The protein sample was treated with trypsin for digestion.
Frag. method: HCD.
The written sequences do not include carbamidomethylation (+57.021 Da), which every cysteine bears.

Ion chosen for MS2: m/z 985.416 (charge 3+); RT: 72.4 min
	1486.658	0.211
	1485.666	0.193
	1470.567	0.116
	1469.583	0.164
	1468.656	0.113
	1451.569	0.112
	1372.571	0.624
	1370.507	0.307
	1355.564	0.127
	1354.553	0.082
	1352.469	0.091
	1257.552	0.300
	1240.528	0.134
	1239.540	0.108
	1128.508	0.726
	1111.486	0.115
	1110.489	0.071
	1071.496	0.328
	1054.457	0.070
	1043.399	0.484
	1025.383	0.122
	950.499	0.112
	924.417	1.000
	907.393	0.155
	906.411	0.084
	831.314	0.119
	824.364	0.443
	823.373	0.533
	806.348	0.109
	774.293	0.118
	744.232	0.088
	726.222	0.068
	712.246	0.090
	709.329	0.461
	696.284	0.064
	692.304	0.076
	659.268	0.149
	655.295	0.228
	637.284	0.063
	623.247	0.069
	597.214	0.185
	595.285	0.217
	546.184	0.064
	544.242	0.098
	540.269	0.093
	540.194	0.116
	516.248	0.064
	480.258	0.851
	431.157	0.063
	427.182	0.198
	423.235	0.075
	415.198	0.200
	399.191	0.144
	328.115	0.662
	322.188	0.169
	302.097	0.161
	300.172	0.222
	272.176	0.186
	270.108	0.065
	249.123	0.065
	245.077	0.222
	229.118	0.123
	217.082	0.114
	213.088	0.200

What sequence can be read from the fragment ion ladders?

Precursor neutral mass is 2953.226 Da (m/z 985.416, charge state 3+).

From a start of water plus a proton (19.018), the y ions read from the C-terminal end:
y2 322.188: +303.170 = a mass that would fit F + R
y3 423.235: +101.047 = T
y4 480.258: +57.023 = G
y5 595.285: +115.027 = D
y6 709.329: +114.044 = N
y7 823.373: +114.044 = N
y8 924.417: +101.044 = T
y9 1071.496: +147.079 = F
y10 1128.508: +57.012 = G
y11 1257.552: +129.044 = E
y12 1372.571: +115.019 = D
y13 1485.666: +113.095 = L/I
MH+ exceeds the last y ion by 1468.57, corresponding to unidentified residues

b ladder as read from the N-terminus, with a proton (1.007) as the base:
b2 300.172: +299.165 = a mass that would fit L/I + W
b3 415.198: +115.026 = D
b4 544.242: +129.044 = E
b5 659.268: +115.026 = D
b6 774.293: +115.025 = D
b7 831.314: +57.021 = G
b9 1043.399: +212.085 = a mass that would fit D + P
b? 1370.507: +327.108 = unidentified residues
b? 1469.583: +99.076 = V

These steps get as far as <gap 299.165>DEDDG<gap 212.085><gap 327.108>VLDEGFTNNDGT<gap 303.170>, leaving the gaps open. Read L as L or I.

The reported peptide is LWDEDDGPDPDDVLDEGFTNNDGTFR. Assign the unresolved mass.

LW weighs 299.163, for the gap of 299.165.
PD weighs 212.080, for the gap of 212.085.
PDD weighs 327.107, for the gap of 327.108.
FR weighs 303.170, for the gap of 303.170.
Total: 2953.216 Da calculated, 2953.226 Da from the precursor.

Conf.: confident, 99%
Marked peaks: int(PD) (213.088) | int(DE-CO) (217.082) | int(LD) (229.118) | int(DE) (245.077) | int(FT) (249.123) | int(DGP) (270.108) | a2 (272.176) | b2 (300.172) | int(DEG) (302.097) | y2 (322.188) | int(DPD) (328.115) | b3 (415.198) | y3 (423.235) | int(PDDV) (427.182) | int(WDE) (431.157) | y4 (480.258) | a4 (516.248) | int(PDPDD) (540.194) | int(PDDVL) (540.269) | b4 (544.242) | int(WDED) (546.184) | y5 (595.285) | int(PDDVLD) (655.295) | b5 (659.268) | y6-NH3 (692.304) | y6 (709.329) | b6 (774.293) | y7-NH3 (806.348) | y7 (823.373) | b7 (831.314) | y8-H2O (906.411) | y8-NH3 (907.393) | y8 (924.417) | b9-H2O (1025.383) | b9 (1043.399) | y9-NH3 (1054.457) | y9 (1071.496) | y10-NH3 (1111.486) | y10 (1128.508) | y11-H2O (1239.540) | y11-NH3 (1240.528) | y11 (1257.552) | y12-NH3 (1355.564) | b12 (1370.507) | y12 (1372.571) | b13-H2O (1451.569) | b13 (1469.583) | y13 (1485.666) | y13 isotope (1486.658)